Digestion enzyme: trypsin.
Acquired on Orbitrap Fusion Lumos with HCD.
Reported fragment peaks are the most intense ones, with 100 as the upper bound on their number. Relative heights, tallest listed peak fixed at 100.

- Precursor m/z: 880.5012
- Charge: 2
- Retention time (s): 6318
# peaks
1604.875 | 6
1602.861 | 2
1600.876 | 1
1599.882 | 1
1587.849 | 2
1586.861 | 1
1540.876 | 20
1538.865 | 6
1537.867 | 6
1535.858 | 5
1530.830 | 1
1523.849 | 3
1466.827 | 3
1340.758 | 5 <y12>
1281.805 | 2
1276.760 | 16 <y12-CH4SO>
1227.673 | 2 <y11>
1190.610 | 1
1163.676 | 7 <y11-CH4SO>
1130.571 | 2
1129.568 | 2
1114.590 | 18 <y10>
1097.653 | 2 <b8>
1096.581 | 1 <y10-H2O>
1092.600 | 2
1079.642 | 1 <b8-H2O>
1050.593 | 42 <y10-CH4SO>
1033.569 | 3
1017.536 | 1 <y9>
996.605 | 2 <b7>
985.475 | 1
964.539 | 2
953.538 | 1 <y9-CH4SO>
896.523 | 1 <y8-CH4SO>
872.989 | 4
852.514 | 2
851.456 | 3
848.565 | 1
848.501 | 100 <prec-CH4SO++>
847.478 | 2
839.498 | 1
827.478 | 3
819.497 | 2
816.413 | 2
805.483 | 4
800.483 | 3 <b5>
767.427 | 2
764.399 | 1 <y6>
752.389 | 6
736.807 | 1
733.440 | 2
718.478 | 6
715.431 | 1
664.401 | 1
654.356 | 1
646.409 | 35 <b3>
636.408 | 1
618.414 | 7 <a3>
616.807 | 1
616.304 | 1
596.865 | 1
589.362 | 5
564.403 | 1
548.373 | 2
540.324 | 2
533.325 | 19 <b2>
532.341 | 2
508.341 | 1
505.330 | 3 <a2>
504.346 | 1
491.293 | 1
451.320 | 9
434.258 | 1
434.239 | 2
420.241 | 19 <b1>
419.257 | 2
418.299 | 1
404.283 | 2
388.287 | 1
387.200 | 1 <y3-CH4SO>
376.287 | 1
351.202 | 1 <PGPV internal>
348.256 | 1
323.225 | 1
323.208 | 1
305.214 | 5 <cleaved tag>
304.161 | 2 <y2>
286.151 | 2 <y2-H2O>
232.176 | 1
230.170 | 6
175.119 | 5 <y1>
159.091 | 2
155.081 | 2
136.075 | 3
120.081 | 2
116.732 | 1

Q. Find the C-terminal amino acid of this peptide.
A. Residue: arginine (R).

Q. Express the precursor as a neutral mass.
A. Take the m/z, subtract 1.00728, multiply what remains by 2, and you get 1758.988 Da.

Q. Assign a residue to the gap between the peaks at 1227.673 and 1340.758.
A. Taking the difference yields 113.085, in agreement with leucine or isoleucine (L/I), residue mass 113.084.

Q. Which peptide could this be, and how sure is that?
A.
  [TMTpro]-DLLPGPVTLVM[Oxidation]ER (99%)

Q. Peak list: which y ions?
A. y1, y2, y6, y9, y10, y11 and y12.

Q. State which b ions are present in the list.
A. b1, b2, b3, b5, b7 and b8.